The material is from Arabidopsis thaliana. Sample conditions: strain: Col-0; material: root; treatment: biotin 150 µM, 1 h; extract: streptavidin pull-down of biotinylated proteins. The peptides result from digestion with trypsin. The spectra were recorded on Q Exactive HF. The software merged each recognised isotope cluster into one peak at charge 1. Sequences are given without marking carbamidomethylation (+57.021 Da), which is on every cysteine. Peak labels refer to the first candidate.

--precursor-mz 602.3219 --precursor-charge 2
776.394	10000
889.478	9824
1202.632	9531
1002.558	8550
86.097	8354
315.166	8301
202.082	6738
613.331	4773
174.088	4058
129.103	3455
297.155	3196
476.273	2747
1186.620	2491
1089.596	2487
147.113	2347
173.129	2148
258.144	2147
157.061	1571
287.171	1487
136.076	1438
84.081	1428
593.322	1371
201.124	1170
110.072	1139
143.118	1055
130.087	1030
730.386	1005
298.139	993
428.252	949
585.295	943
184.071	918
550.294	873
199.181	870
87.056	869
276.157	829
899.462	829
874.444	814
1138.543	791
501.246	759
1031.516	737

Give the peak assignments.
y(1) 147.11, y(2) 276.16, y(4) 476.27, y(5) 613.33, y(6) 776.39, y(7) 889.48, y(8) 1002.56, y(9) 1089.60, b(2) 202.08, b(3) 315.17, b(4) 428.25, y(1)-18 129.10, y(1)-17 130.09, y(2)-18 258.14, b(2)-18 184.07, b(3)-18 297.16, b(3)-17 298.14, a(1) 87.06, a(2) 174.09, a(3) 287.17, precursor-18^2 593.32, internal SL-28 173.13, internal SL 201.12, internal IYHS 501.25, immonium K-17 84.08, immonium L/I 86.10, immonium H 110.07, immonium Y 136.08

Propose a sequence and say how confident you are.
NSLIYHSIT[+27.9949]K
Certainty: 90%

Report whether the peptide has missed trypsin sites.
Missed sites: 0.

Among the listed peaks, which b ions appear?
b2, b3 and b4.

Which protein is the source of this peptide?
Acetyl-CoA carboxylase 1 (ACC1, Q38970), residues 1471 to 1480; it is shared, with other genes numbering 8.